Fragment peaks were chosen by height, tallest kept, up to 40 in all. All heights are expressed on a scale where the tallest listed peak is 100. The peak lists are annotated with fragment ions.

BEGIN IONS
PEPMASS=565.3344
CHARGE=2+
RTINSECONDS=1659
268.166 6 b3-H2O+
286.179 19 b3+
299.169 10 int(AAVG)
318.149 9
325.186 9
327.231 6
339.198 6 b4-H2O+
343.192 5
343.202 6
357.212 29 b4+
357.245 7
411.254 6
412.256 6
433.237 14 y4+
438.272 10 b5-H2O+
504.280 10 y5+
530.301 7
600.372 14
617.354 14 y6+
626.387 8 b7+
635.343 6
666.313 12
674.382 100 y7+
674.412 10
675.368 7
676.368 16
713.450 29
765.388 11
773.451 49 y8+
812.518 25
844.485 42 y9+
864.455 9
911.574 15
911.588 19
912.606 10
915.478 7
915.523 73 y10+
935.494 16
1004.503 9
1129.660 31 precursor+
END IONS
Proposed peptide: TLAAVGIAANTK [99%]
Chemical formula: C49H88N14O16
Explained intensity: 60%
From protein: TonB-dependent receptor (CCNA_00615, A0A0H3C5V2)
Position in protein: 896-907
Order not fixed by the main ion series: T1-L2, A9-K12
Probable second peptide in the scan: SMVVLDKPIK/2 at m/z 565.33, with b3+ 318.149, b5+ 530.301, y5+ 600.372, y6+ 713.450, y7+ 812.518, y8+ 911.588

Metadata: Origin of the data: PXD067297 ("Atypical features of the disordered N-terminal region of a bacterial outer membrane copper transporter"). Sample: Caulobacter vibrioides NA1000. Experimental condition: strain: NA1000; medium: PYE. Peptides were produced with trypsin as the protease. For these measurements the instrument was timsTOF Pro.